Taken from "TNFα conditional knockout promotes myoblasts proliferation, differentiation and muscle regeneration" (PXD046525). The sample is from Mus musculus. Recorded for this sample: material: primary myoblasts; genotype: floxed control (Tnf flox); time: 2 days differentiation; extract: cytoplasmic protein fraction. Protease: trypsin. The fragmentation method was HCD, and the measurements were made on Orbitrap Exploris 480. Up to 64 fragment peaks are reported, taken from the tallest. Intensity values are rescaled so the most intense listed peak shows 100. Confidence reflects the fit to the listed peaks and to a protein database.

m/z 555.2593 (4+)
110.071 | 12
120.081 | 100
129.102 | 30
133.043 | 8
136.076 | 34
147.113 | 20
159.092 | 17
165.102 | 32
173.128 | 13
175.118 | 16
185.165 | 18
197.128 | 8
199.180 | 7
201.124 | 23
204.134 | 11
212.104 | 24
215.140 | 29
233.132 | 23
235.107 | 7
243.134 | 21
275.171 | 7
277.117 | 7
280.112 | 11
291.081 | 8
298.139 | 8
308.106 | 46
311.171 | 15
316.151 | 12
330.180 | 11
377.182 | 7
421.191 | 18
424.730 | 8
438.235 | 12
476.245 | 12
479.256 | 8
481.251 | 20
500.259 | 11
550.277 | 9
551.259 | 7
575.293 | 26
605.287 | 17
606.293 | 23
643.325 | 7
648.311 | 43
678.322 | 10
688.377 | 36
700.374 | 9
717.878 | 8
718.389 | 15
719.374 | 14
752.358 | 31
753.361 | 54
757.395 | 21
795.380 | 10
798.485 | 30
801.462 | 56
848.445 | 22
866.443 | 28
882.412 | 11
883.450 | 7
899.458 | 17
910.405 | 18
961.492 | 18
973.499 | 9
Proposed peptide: C(cam)QKIC(cam)DQWDNLGSLTHSR
Est. probability: 0.90
Runners-up: none
PTMs: carbamidomethylation on C1 and carbamidomethylation on C5
Intensity explained: 10%
Bond coverage: 7 of 17
Protein: Alpha-actinin-4 (Actn4, P57780)
Species: Mus musculus
Precursor neutral mass: 2217.008 Da
Order taken from the database: C1-Q7, D9-L11, S13-L14, H16-S17
Peak identities: 175.12 (y1 +R) | 500.26 (y4 +THS) | 700.37 (y6 +SL) | 757.40 (y7 +G) | 550.28 (y10 2+ +DNL) | 643.33 (y11 2+ +W) | 910.41 (b15 2+) | 133.04 (a1) | 110.07 (imm H) | 159.09 (imm W)